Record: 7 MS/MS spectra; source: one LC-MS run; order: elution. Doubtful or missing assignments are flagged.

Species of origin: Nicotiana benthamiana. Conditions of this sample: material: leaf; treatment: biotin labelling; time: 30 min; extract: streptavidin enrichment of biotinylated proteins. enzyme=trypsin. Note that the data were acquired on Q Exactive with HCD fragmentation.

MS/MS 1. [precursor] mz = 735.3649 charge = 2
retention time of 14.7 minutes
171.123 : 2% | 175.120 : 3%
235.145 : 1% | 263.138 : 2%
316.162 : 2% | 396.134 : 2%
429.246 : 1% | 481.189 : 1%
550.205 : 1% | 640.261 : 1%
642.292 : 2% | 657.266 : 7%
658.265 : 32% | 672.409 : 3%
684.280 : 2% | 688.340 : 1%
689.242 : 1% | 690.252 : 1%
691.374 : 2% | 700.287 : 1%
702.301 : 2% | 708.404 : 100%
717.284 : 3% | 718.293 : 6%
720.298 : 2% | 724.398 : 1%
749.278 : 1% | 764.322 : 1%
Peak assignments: none
Interpretation: unknown
Neutral mass: 1468.715 Da

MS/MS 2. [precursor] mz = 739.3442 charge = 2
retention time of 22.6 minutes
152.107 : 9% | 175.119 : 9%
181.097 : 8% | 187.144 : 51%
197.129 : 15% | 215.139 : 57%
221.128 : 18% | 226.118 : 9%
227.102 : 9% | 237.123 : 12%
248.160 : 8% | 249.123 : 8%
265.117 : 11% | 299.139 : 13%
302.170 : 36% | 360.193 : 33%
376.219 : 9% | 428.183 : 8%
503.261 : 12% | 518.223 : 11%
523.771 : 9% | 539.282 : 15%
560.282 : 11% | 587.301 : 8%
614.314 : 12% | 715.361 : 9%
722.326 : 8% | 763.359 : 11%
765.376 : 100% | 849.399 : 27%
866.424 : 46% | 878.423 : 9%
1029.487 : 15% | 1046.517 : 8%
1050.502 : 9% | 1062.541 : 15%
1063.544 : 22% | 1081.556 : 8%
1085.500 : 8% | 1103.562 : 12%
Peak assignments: none
Interpretation: unknown
Neutral mass: 1476.674 Da

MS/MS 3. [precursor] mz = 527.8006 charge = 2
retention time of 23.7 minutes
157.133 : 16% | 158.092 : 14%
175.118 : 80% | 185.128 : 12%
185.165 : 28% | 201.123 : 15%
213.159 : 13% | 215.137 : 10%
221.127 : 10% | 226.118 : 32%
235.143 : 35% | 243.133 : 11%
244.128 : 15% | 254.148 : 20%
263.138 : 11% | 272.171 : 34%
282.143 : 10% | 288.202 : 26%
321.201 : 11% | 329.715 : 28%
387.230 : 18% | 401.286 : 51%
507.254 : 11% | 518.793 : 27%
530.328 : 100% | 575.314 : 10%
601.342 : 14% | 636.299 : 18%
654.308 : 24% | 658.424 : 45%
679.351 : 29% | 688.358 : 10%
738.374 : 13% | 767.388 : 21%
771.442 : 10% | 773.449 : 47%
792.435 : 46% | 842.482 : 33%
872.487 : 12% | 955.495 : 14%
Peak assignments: none
Interpretation: not identified
Neutral mass: 1053.587 Da

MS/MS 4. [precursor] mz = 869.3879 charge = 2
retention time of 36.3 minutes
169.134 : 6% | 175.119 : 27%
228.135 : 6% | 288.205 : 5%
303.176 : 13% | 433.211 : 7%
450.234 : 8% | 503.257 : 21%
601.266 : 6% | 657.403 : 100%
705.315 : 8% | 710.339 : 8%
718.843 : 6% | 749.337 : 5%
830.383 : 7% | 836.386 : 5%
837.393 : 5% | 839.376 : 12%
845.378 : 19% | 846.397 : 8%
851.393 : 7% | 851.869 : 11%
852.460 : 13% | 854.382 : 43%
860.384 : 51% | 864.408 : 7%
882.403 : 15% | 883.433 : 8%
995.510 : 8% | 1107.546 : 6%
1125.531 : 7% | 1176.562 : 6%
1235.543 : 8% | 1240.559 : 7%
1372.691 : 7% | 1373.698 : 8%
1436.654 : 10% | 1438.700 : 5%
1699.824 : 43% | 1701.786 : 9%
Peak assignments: none
Interpretation: not identified
Neutral mass: 1736.761 Da

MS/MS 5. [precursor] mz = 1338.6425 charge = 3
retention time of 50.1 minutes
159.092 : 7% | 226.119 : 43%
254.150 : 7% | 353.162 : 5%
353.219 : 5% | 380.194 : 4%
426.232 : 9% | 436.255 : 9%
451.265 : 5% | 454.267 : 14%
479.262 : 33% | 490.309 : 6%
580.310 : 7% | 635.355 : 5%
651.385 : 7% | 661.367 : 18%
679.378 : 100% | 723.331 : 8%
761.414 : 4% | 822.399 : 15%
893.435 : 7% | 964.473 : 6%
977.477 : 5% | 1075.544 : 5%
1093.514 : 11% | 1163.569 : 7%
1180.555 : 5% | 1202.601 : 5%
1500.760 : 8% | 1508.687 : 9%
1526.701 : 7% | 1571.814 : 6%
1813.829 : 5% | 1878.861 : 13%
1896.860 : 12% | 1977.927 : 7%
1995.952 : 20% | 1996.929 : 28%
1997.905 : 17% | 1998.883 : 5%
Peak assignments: none
Interpretation: no peptide assigned
Neutral mass: 4012.906 Da

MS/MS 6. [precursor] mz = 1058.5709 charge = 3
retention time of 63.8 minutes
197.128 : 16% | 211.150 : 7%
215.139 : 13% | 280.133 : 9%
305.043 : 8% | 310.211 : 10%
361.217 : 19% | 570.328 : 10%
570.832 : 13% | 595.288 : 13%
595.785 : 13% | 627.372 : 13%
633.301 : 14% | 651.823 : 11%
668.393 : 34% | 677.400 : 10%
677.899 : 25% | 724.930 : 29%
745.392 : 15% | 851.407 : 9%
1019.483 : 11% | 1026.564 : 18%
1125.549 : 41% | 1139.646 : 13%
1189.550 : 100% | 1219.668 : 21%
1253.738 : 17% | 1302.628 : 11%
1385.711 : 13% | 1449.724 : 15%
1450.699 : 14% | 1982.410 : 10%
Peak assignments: none
Interpretation: not identified
Neutral mass: 3172.691 Da

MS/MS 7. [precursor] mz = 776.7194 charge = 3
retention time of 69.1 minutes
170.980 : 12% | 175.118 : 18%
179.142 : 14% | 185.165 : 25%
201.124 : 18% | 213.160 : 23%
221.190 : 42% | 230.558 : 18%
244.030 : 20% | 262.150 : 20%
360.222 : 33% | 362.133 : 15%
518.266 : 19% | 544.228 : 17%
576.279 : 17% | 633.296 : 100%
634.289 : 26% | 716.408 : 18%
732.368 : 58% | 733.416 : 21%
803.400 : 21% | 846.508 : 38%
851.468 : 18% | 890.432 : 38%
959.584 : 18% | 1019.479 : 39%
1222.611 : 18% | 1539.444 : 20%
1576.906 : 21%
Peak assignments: none
Interpretation: unknown
Neutral mass: 2327.136 Da